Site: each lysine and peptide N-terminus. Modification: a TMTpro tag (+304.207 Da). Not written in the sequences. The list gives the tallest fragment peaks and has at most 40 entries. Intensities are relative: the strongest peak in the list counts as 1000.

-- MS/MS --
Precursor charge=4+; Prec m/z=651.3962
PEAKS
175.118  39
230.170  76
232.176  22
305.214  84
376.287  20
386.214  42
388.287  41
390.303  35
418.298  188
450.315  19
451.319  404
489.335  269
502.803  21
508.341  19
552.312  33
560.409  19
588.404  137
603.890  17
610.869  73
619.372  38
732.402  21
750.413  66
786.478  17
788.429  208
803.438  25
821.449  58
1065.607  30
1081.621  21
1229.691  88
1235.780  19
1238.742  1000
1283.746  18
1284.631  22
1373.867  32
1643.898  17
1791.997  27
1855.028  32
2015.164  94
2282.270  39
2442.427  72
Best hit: LAVPAGQKPENAKPNR
Match confidence: fairly high, 90%
Molecular formula: C97[13C]21H199N27[15N]6O31; Theoretical neutral mass: 2601.5536 Da; Precursor mass error: +0.8 ppm; Explained intensity: 30%; Bond coverage: 6 of 15; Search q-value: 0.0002; Observed mass: 2601.556 Da; Stretches of unproven order: P4-K8, P9-K13, P14-N15
Peak labels:
y1 175.118
y3 386.214
y8 1229.691
y13 2015.164
b1 418.298
b2 489.335
b3 588.404
b8 1373.867
a1 390.303
a3 560.409
internal PAGQK 786.478
tag ion 305.214

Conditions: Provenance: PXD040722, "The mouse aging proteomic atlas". Source species: Mus musculus. Recorded for this sample: strain: C57BL/6J; genotype: wild type; mixed in run: ages 6, 15, 24 and 30 months. Proteolysis was carried out with trypsin. Tandem mass spectra were obtained on Orbitrap Fusion Lumos.